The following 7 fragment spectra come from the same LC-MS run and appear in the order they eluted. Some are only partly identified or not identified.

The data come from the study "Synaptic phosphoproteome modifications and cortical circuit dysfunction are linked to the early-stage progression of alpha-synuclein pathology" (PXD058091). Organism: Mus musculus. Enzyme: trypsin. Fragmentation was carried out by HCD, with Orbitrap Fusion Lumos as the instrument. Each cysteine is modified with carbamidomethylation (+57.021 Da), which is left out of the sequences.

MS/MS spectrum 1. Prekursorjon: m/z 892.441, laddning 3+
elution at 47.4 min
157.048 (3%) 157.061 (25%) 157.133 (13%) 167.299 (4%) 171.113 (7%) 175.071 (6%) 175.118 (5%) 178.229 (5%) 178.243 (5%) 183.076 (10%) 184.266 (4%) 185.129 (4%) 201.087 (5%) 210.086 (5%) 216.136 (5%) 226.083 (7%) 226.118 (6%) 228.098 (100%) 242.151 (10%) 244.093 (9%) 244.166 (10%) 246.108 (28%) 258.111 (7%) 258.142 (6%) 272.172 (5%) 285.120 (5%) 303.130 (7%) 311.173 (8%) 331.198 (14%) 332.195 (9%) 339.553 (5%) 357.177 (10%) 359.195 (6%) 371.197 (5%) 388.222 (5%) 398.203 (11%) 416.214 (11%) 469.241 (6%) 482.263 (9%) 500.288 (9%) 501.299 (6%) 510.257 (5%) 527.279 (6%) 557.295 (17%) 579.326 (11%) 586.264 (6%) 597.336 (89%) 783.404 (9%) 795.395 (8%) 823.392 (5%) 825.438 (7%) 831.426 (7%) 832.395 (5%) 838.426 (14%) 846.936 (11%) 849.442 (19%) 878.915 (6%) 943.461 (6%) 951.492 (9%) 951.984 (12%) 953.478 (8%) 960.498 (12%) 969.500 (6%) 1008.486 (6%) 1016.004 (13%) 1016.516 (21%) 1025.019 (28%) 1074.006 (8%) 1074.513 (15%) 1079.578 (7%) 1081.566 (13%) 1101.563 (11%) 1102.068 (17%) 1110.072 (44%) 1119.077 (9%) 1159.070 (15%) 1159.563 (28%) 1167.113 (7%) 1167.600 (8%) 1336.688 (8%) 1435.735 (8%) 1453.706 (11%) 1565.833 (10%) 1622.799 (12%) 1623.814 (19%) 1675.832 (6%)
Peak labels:
mz,ion
332.195,y(3) +GQK
500.288,y(5) +PA
597.336,y(6) +P
1074.006,y(18)^2
1159.070,y(20)^2 +GI
175.071,b(2) +SS
246.108,b(3) +A
359.195,b(4) +I
416.214,b(5) +G
258.142,y(2)-NH3
795.395,y(8)-H3PO4
951.492,y(9)-H3PO4
1079.578,y(10)-H3PO4
1159.563,y(10)-H2O
1336.688,y(12)-H3PO4
823.392,y(14)-NH3^2
846.936,y(15)-H3PO4^2
943.461,y(16)-H2O^2
960.498,y(17)-H3PO4^2
1025.019,y(18)-H3PO4^2
1081.566,y(19)-H3PO4^2
1110.072,y(20)-H3PO4^2
157.061,b(2)-H2O
228.098,b(3)-H2O
398.203,b(5)-H2O
331.198,a(4)
388.222,a(5)
157.133,internal AI-CO
171.113,internal IG
185.129,internal AI
226.083,internal EN-H2O
226.118,internal PAG
242.151,internal IQ
244.093,internal EN
258.111,internal QE
357.177,internal IEN
1074.513,y(18)^2 M+1
Possible peptides: {"SSAIGIENIQEVQEKRES(+79.97)PPAGQK": "near certain"}
Modified residues: phosphorylation on S18 | Elemental formula: C109H184N33O43P | Matched intensity: 59% | Protein match: Rap1 GTPase-activating protein 1 (Rap1gap, A2ALS5) | Precursor neutral mass: 2674.301 Da | Stretches of unproven order: E7-S18, P20-A21, G22-K24

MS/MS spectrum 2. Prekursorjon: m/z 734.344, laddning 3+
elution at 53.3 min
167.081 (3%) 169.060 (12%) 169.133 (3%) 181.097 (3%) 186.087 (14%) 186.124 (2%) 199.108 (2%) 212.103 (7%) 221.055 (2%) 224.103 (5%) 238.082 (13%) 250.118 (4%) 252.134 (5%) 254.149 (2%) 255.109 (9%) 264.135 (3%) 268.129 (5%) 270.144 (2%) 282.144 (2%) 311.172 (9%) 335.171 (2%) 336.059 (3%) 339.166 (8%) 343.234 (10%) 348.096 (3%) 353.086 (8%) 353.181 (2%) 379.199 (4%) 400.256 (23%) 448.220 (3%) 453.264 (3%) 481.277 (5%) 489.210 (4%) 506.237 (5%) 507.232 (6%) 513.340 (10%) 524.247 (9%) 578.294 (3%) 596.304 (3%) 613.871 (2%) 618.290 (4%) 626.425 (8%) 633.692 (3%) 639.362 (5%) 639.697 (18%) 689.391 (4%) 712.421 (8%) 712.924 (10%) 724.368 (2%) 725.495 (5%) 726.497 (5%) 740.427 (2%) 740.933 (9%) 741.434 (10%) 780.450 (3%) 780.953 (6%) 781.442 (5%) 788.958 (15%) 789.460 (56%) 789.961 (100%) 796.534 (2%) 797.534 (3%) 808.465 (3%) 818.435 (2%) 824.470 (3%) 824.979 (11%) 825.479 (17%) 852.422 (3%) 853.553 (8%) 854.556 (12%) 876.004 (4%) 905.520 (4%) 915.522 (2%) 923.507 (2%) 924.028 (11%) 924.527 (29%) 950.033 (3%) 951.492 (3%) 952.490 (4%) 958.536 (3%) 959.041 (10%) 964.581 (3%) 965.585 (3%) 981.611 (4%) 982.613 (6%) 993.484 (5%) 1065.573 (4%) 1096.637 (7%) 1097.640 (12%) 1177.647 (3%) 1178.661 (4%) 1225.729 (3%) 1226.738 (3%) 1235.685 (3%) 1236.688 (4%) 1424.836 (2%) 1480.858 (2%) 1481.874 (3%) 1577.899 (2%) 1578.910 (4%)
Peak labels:
mz,ion
808.465,y(7)
905.520,y(8) +P
453.264,y(8)^2
270.144,b(3)-H2O
Possible peptides: {"SLSPS(+79.97)PDSSTAADPPTPPQLR": "long shot", "SLS(+79.97)PSPDSSTAADPPTPPQLR": "long shot", "S(+79.97)LSPSPDSSTAADPPTPPQLR": "long shot", "SLSPSPDSST(+79.97)AADPPTPPQLR": "long shot"}
Positional isomers that this scan does not fully resolve.
Precursor neutral mass: 2200.010 Da

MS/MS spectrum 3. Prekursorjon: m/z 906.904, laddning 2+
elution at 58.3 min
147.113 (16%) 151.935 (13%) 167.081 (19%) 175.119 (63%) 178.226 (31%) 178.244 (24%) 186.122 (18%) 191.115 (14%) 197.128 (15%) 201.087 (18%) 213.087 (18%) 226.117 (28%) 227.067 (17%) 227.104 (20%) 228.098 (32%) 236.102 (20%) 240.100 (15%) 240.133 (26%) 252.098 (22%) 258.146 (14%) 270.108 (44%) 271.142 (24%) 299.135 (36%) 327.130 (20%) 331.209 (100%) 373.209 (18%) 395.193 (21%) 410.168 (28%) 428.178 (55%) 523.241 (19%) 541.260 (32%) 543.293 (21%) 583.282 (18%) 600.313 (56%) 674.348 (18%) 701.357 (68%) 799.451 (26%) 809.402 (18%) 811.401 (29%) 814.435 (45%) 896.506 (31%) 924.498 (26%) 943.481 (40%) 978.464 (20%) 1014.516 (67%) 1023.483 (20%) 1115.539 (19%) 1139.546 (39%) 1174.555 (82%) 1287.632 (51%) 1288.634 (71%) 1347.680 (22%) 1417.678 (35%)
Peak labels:
mz,ion
175.119,y(1) +R
331.209,y(3) +GV
543.293,y(5) +PD
600.313,y(6) +G
701.357,y(7) +T
814.435,y(8) +I
943.481,y(9) +E
1014.516,y(10) +A
1174.555,y(11) +C
1287.632,y(12) +L
583.282,y(6)-NH3
228.098,b(3)-H3PO4
299.135,b(4)-H3PO4
428.178,b(5)-H3PO4
541.260,b(6)-H3PO4
201.087,internal AE
213.087,internal PD
270.108,internal GPD
327.130,internal GPDG
1288.634,y(12) M+1
Possible peptides: {"TGS(+79.97)AELCAEITGPDGVR": "likely", "T(+79.97)GSAELCAEITGPDGVR": "long shot"}
Positional isomers that this scan does not fully resolve.
Protein match: Tripartite motif-containing protein 3 (Trim3, Q9R1R2) | Precursor neutral mass: 1811.793 Da

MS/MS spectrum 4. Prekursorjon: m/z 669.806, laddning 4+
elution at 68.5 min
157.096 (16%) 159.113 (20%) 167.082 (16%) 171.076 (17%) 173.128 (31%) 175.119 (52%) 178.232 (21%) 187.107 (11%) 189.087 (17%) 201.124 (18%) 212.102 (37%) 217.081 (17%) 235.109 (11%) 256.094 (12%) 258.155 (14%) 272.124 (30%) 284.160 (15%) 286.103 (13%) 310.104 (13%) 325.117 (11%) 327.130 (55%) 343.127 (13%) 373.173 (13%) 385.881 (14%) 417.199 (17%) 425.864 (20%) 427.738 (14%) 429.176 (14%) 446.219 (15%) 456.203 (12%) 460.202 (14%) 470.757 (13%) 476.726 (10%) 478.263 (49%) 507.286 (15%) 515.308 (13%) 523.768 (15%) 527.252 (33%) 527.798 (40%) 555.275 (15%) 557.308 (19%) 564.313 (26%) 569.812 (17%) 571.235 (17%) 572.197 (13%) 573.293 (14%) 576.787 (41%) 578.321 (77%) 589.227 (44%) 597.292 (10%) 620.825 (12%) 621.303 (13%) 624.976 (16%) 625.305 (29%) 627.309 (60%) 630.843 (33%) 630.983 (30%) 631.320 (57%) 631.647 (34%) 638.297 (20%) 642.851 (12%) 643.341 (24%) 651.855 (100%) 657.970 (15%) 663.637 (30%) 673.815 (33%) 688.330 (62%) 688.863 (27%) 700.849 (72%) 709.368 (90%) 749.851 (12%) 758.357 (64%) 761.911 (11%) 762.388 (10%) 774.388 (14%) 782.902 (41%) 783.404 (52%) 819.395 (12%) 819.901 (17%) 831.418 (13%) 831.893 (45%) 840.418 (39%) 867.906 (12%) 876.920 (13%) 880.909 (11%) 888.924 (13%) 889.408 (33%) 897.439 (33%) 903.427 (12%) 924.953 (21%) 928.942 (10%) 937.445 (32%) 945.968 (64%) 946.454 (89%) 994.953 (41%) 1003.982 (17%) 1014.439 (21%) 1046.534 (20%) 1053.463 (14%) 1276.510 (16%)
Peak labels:
mz,ion
175.119,y(1) +R
515.308,y(4) +PSR
258.155,y(4)^2
476.726,y(8)^2
527.252,y(9)^2 +T
576.787,y(10)^2 +V
627.309,y(11)^2 +T
700.849,y(12)^2 +F
758.357,y(13)^2 +D
831.893,y(14)^2 +F
889.408,y(15)^2 +D
994.953,y(17)^2 +PN
663.637,y(17)^3
157.096,b(2) +VG
272.124,b(3) +D
373.173,b(4) +T
460.202,b(5) +S
573.293,b(6) +L
1014.439,b(10)
427.738,y(8)-H3PO4^2
478.263,y(9)-H3PO4^2
527.798,y(10)-H3PO4^2
578.321,y(11)-H3PO4^2
651.855,y(12)-H3PO4^2
709.368,y(13)-H3PO4^2
749.851,y(13)-NH3^2
782.902,y(14)-H3PO4^2
840.418,y(15)-H3PO4^2
897.439,y(16)-H3PO4^2
945.968,y(17)-H3PO4^2
555.275,b(6)-H2O
171.076,internal TS-H2O
173.128,internal SL-CO
189.087,internal TS
201.124,internal SL
212.102,internal PN
217.081,internal DT
327.130,internal DPN
417.199,internal DTSL
589.227,internal PNDFD
783.404,y(14)-H3PO4^2 M+1
Possible peptides: {"VGDTSLDPNDFDFTVTGRGS(+79.97)PSRR": "very likely"}
Modified residues: phosphorylation on S20 | Elemental formula: C109H171N34O43P | Matched intensity: 57% | Protein match: Methyl-CpG-binding protein 2 (Mecp2, Q9Z2D6) | Precursor neutral mass: 2675.195 Da | Stretches of unproven order: V1-G2, P8-N9, G17-S20, P21-R23

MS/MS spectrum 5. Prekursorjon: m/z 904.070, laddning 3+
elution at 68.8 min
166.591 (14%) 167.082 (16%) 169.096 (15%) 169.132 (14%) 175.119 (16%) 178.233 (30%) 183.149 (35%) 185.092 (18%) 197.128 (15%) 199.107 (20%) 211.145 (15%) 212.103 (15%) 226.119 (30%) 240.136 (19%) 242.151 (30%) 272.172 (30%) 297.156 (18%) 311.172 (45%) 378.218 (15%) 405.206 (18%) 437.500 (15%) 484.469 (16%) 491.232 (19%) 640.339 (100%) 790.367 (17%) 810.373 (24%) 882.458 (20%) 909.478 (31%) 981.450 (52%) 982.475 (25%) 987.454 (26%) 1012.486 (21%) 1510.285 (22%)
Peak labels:
mz,ion
175.119,y(1) +R
272.172,y(2) +P
640.339,y(6)
981.450,y(9) +PED
491.232,y(9)^2
242.151,b(3) +GAI
405.206,b(4) +Y
982.475,b(9)
Possible peptides: {"GAIYS(+79.97)IPISEDGGGGSSTPEDPAEAPR": "long shot", "GAIYSIPISEDGGGGSST(+79.97)PEDPAEAPR": "long shot", "GAIYSIPISEDGGGGS(+79.97)STPEDPAEAPR": "long shot", "GAIYSIPISEDGGGGSS(+79.97)TPEDPAEAPR": "long shot"}
Positional isomers that this scan does not fully resolve.
Precursor neutral mass: 2709.188 Da

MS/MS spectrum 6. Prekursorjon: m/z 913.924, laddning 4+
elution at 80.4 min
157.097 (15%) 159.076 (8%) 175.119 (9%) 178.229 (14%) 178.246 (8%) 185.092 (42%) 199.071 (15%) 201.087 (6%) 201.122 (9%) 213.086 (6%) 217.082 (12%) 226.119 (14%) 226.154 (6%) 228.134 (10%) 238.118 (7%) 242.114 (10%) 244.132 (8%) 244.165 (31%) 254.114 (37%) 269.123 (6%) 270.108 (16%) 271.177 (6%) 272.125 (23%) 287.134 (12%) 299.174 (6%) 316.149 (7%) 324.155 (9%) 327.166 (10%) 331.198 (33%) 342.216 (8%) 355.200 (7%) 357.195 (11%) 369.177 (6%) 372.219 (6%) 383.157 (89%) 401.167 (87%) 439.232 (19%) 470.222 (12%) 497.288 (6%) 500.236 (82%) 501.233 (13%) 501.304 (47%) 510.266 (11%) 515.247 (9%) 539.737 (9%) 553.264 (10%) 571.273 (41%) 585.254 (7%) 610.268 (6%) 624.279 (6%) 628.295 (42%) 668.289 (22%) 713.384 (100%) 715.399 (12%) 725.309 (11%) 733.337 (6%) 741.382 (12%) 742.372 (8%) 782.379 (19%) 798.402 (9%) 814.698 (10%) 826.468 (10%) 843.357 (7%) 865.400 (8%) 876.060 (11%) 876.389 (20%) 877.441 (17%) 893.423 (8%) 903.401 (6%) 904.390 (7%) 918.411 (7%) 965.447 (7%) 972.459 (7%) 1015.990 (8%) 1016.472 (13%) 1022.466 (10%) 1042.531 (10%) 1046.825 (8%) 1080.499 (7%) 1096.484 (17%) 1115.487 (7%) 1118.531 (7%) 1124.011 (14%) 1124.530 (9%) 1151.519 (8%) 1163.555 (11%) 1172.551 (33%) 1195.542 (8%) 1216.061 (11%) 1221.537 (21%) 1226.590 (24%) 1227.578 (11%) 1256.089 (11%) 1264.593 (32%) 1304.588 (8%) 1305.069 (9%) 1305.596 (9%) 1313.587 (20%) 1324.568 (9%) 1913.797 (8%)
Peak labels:
mz,ion
244.165,y(2) +PK
331.198,y(3) +S
501.304,y(5) +GL
713.384,y(7) +PD
357.195,y(7)^2
826.468,y(8) +L
1324.568,y(12)
1221.537,y(23)^2
814.698,y(23)^3
1313.587,y(25)^2 +PS
876.060,y(25)^3
185.092,b(2) +(+42.01)-AA
272.125,b(3) +S
401.167,b(4) +E
500.236,b(5) +V
571.273,b(6) +A
628.295,b(7) +G
741.382,b(8) +L
798.402,b(9) +G
226.154,y(2)-H2O
1226.590,y(12)-H3PO4
1015.990,y(20)-H3PO4^2
1172.551,y(23)-H3PO4^2
1216.061,y(24)-H3PO4^2
1264.593,y(25)-H3PO4^2
1304.588,y(25)-H2O^2
1305.069,y(25)-NH3^2
254.114,b(3)-H2O
383.157,b(4)-H2O
553.264,b(6)-H2O
157.097,a(2)
244.132,a(3)
159.076,internal AS
199.071,internal SE-H2O
201.122,internal SL
213.086,internal PD
217.082,internal SE
228.134,internal VAG
270.108,internal PDG
287.134,internal GAGT
299.174,internal AGLG
316.149,internal SEV
327.166,internal AGTP
355.200,internal GLSP
369.177,internal PSPS
470.222,internal PDGLS
585.254,internal PSPSES
876.389,y(25)^3 M+1
Possible peptides: {"(+42.01)-AASEVAGLGAGTPSPSESSALCASKS(+79.97)DESLPDGLSPK": "likely", "(+42.01)-AASEVAGLGAGTPSPSESSALCASKSDES(+79.97)LPDGLSPK": "long shot", "(+42.01)-AASEVAGLGAGTPSPSESS(+79.97)ALCASKSDESLPDGLSPK": "long shot"}
Positional isomers that this scan does not fully resolve.
Protein match: RING finger protein 214 (Rnf214, Q8BFU3) | Precursor neutral mass: 3651.667 Da

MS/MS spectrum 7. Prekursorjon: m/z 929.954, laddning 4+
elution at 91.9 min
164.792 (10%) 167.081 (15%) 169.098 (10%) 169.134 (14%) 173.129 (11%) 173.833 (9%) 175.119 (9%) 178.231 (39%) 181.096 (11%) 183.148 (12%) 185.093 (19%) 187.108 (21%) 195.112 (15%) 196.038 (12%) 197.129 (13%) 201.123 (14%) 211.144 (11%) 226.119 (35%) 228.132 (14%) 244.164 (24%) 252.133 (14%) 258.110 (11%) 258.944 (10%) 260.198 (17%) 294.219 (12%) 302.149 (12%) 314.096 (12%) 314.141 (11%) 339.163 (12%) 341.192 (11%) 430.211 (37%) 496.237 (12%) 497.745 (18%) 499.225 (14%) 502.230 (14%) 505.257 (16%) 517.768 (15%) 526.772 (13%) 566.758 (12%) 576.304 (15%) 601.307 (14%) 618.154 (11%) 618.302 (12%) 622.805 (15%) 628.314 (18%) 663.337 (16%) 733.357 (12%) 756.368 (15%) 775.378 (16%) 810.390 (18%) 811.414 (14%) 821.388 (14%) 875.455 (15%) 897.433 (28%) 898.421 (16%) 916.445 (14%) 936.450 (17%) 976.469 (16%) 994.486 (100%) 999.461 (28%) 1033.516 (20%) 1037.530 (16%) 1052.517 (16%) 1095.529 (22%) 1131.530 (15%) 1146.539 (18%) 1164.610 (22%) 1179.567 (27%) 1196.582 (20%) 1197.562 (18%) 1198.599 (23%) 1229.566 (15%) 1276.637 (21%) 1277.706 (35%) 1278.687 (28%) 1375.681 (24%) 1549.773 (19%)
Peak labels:
mz,ion
505.257,y(5)
576.304,y(6) +A
663.337,y(7) +S
810.390,y(8) +F
897.433,y(9) +S
994.486,y(10) +P
497.745,y(10)^2
1095.529,y(11) +T
1196.582,y(12) +T
211.144,b(2) +LP
1375.681,b(13)
976.469,y(10)-H2O
1179.567,y(12)-NH3
566.758,b(11)-NH3^2
1164.610,b(12)-H3PO4
622.805,b(12)-H2O^2
1277.706,b(13)-H3PO4
756.368,b(15)-H2O^2
183.148,a(2)
228.132,internal LGG
302.149,internal PGF
430.211,internal PGFQ
Possible peptides: {"LPEKLGGSAES(+79.97)LIPGFQPTQGDAFTTPSFSAGTAEK": "toss-up", "LPEKLGGS(+79.97)AESLIPGFQPTQGDAFTTPSFSAGTAEK": "toss-up"}
Positional isomers that this scan does not fully resolve.
Protein match: AP2-associated protein kinase 1 (Aak1, Q3UHJ0) | Precursor neutral mass: 3715.787 Da